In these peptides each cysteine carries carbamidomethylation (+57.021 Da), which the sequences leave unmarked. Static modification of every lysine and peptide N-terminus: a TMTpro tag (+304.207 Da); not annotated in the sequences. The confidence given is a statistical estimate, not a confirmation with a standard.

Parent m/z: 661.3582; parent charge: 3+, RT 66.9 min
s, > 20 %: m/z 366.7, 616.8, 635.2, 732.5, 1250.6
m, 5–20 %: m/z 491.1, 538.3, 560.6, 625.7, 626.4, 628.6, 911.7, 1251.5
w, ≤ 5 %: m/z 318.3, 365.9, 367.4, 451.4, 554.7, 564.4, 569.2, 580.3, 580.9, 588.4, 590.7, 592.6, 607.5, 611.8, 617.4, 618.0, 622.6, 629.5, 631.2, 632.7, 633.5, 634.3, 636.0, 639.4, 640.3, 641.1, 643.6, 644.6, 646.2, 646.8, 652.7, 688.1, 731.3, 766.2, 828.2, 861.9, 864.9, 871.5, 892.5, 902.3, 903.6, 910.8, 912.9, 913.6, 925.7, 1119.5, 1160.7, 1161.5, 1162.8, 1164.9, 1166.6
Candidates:
  LESEDGDSIPPSK (confidence 90%)
PTMs: only the fixed ones; Chemical formula: C73[13C]14H142N16[15N]4O31; Monoisotopic mass: 1981.0501 Da; Precursor mass error: +1.3 ppm; Bonds covered: 5 of 12; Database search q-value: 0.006; Protein: Phosducin (Pdc, Q9QW08); Protein positions: 34-46
Peaks accounted for: 366.7 y4²⁺; 451.4 y1; 538.3 y2; 569.2 b8²⁺; 616.8 b9-H2O²⁺; 625.7 b9²⁺; 635.2 y3; 732.5 y4; 1119.5 b8-H2O; 1250.6 b9; 1251.5 b9+i

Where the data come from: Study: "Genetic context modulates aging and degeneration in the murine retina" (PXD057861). Origin (species): Mus musculus. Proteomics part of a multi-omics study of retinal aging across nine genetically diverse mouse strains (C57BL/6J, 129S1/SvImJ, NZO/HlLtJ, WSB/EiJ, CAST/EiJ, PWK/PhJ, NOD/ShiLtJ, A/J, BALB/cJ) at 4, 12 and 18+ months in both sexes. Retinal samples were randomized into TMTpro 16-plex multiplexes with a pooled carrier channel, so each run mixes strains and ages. Sample conditions: material: retina; mixed conditions: nine mouse strains at 4, 12 and 18 months, both sexes, plus pooled carrier channel. Protein cleavage by trypsin. Acquisition: CID on Orbitrap Eclipse. Expect fragment mass errors of up to 0.5 m/z.